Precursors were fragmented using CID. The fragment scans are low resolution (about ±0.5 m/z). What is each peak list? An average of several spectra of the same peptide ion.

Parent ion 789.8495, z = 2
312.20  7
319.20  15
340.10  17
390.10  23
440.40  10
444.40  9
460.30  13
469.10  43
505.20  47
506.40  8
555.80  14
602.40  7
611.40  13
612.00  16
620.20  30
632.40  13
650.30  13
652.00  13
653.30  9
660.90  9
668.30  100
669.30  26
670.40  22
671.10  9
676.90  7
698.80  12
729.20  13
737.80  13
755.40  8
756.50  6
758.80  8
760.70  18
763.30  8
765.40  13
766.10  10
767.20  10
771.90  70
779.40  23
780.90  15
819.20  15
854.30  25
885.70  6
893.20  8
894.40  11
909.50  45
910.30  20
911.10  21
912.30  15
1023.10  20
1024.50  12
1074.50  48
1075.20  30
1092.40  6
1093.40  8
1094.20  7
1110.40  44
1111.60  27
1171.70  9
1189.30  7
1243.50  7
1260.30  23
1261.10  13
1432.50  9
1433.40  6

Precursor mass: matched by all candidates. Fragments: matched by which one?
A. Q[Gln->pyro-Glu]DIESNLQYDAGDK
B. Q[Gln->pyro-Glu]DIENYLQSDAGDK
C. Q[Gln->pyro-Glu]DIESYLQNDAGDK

Selected: A, Q[Gln->pyro-Glu]DIESNLQYDAGDK. Count the b and y ions that match: 18 for A, 13 for B and 14 for C.

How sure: 99%
Matched peaks: y3 (319.20), y4 (390.10), y5 (505.20), y6 (668.30), y8 (909.50), y10 (1110.40), y10^2 (555.80), y11^2 (620.20), y12^2 (676.90), b3 (340.10), b4 (469.10), b9 (1074.50), b10 (1189.30), b11 (1260.30), b13 (1432.50), y6-H2O (650.30), y10-H2O (1092.40), y10-NH3 (1093.40), b6-NH3 (653.30), b7-H2O (765.40), b8-H2O (893.20), b8-NH3 (894.40), b11-NH3 (1243.50), a3 (312.20), a7 (755.40), precursor-H2O^2 (780.90), y5 isotope (506.40), y6 isotope (669.30), y10 isotope (1111.60), b13 isotope (1433.40)